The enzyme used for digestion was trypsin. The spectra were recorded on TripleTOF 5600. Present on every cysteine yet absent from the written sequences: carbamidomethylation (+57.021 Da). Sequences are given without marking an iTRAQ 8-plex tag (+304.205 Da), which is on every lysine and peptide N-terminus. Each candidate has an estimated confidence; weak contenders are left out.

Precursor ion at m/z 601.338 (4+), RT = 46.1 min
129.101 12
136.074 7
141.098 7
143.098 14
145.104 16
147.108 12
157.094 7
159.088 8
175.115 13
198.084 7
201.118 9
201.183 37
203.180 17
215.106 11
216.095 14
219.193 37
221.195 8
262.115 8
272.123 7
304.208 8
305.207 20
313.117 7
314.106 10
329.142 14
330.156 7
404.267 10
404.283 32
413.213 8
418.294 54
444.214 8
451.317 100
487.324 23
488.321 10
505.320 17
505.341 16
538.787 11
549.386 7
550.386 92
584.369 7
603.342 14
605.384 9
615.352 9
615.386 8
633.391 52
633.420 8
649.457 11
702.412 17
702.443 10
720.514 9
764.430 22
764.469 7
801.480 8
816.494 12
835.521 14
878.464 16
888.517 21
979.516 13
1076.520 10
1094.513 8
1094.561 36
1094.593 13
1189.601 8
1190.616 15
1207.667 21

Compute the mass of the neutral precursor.
Taking the proton mass 1.00728 off the m/z and then multiplying by 4 gives 2401.323 Da.

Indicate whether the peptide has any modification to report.
No modifications to list.

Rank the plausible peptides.
1) LSQMNTDLFGGVDAVVK, probability 0.99

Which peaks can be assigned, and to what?
internal GVD = 272.123; b1 = 418.294; y1 = 451.317; b2-H2O = 487.324; b2 = 505.320; y2 = 550.386; a3 = 605.384; b3-H2O = 615.386; b3 = 633.391; y3 = 649.457; b4 = 764.430; y5 = 835.521; b5 = 878.464; b6 = 979.516; b7-H2O = 1076.520; b7 = 1094.561; b8-H2O = 1189.601; b8-NH3 = 1190.616

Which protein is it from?
Coatomer subunit alpha (Ahy_B03g068055, A0A445A8G9), residues 181 to 197; number of other genes with the same peptide: 1.

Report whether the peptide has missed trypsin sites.
No missed sites.

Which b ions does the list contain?
b1, b2, b3, b4, b5, b6 and b7.